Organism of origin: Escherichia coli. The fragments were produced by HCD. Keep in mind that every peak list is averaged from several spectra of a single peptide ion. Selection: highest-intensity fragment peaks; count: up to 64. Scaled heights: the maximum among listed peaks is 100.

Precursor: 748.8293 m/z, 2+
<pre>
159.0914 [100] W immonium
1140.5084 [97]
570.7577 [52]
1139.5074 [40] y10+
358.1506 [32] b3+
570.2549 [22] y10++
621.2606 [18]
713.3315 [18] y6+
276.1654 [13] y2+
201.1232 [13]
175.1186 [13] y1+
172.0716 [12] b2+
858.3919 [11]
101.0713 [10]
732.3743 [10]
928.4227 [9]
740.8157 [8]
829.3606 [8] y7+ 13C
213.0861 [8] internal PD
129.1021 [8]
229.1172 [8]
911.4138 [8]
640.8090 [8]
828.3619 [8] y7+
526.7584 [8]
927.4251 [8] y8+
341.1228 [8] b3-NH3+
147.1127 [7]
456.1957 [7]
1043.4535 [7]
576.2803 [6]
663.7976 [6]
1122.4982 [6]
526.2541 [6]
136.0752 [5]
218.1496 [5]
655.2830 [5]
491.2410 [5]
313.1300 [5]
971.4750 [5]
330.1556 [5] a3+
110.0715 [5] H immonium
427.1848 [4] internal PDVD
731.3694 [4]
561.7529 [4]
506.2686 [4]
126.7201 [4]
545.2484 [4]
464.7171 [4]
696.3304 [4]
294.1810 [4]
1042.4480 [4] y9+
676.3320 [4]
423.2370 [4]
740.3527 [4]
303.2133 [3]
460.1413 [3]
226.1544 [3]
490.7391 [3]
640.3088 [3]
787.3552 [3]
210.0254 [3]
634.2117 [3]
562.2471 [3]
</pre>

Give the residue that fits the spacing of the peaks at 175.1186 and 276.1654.
They sit 101.0468 apart, and that matches threonine (T) (residue mass 101.0477).

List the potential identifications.
NGWPDVDHNGETR
Reliability: almost certain, 99%
Alternative assignments: none found

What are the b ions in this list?
b2 and b3.

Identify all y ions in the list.
y1, y2, y6, y7, y8, y9 and y10.

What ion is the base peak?
The m/z 159.0914 peak is W immonium, meaning the immonium ion of tryptophan.